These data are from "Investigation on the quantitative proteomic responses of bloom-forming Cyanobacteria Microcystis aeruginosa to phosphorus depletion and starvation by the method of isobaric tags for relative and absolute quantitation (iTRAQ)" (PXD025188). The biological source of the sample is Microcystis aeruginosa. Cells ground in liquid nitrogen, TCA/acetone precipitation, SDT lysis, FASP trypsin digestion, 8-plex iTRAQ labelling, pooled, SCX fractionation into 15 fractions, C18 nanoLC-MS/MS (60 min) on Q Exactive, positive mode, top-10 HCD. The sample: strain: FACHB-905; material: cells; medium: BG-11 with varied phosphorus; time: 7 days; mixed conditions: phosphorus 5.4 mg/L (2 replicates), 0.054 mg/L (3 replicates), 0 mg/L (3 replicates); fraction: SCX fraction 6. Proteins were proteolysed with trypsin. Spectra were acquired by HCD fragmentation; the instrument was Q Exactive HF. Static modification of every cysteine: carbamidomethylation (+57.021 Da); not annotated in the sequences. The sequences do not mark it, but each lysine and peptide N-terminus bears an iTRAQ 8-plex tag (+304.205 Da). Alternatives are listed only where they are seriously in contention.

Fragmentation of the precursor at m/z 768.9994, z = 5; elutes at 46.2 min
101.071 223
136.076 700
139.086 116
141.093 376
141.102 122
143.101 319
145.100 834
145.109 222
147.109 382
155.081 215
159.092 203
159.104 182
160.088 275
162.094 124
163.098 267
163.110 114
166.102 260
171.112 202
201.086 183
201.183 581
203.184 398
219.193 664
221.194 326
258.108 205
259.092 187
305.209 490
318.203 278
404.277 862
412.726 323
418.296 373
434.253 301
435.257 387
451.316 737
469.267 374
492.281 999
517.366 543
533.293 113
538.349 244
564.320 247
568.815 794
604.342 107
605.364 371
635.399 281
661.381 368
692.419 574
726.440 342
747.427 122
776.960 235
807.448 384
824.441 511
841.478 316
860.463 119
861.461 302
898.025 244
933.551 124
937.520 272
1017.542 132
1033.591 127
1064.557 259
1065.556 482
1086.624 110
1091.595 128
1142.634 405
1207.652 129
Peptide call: VIN(+0.98)DNFGLAEGLMTTVHSMTATQPTVDGPSK (confidence 70%); VINDN(+0.98)FGLAEGLMTTVHSMTATQPTVDGPSK (confidence 15%); VINDNFGLAEGLMTTVHSMTATQPTVDGPSK as its M+1 isotope (confidence 5%); other (confidence 10%)
Protein: Glyceraldehyde-3-phosphate dehydrogenase (MAE_34890, B0JMM6) | Position in protein: 166-196 | Taxon: Microcystis aeruginosa | Precursor neutral mass: 3839.961 Da
Peak labels (best match):
404.28	b1
451.32	y1
692.42	y4
517.37	b2
305.21	tag ion
1065.56	b7
807.45	y5
861.46	b5
635.40	y3
318.20	y3 2+
538.35	y2
101.07	imm Q
258.11	internal AEG
747.43	b4
1086.62	y8-H2O